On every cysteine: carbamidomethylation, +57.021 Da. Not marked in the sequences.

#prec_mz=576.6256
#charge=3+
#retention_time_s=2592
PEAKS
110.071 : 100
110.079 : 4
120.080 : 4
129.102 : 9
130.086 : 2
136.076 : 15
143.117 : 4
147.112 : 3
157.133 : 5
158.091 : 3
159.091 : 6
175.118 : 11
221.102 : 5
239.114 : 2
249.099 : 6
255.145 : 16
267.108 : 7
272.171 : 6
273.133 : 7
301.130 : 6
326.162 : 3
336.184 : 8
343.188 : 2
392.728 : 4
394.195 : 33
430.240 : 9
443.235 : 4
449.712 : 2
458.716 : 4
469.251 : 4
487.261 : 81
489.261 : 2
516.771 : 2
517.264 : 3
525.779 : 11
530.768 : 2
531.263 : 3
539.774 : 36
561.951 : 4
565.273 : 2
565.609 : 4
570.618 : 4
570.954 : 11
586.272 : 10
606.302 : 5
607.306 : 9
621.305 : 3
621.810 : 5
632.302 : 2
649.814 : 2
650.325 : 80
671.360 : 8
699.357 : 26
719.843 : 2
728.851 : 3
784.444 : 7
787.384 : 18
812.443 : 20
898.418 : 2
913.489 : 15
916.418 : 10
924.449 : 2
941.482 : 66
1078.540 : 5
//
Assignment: WRENLLEHYGGTPR
Conf.: almost certain
Theoretical neutral mass: 1726.8540 Da
Explained intensity: 88%
Bonds covered: 10 of 13
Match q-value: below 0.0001
Protein: Nidogen-2 (NID2, Q14112)
Position in protein: 1022-1035
Measured neutral mass: 1726.855 Da
Order taken from the database: W1-R2, E3-N4, G11-T12
Fragment ions: 110.07 = Imm-H, 136.08 = Imm-Y, 158.09 = y1-NH3, 159.09 = Imm-W, 175.12 = y1, 239.11 = internal-EH-CO, 249.10 = internal-EH-H2O, 255.15 = y2-NH3, 267.11 = internal-EH, 272.17 = y2, 273.13 = internal-HY-CO, 301.13 = internal-HY, 326.16 = b2-NH3, 343.19 = b2, 394.20 = y7 2+, 430.24 = y4, 449.71 = y8-H2O 2+, 458.72 = y8 2+, 469.25 = y5-H2O, 487.26 = y5, 530.77 = b8-H2O 2+, 531.26 = b8-NH3 2+, 539.77 = b8 2+, 570.62 = parent-H2O 3+, 570.95 = parent-NH3 3+, 586.27 = b4, 621.31 = b9 2+, 621.81 = b9 2+ isotope, 649.81 = b10 2+, 650.33 = y6, 671.36 = a5, 699.36 = b5, 719.84 = b12-H2O 2+, 728.85 = b12 2+, 784.44 = a6, 787.38 = y7, 812.44 = b6, 898.42 = y8-H2O, 913.49 = a7, 916.42 = y8, 924.45 = b7-NH3, 941.48 = b7, 1078.54 = b8

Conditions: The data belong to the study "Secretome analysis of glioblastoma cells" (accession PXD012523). Material from Homo sapiens was analysed. The sample was digested using trypsin. Tandem mass spectra were obtained on Q Exactive by means of HCD fragmentation.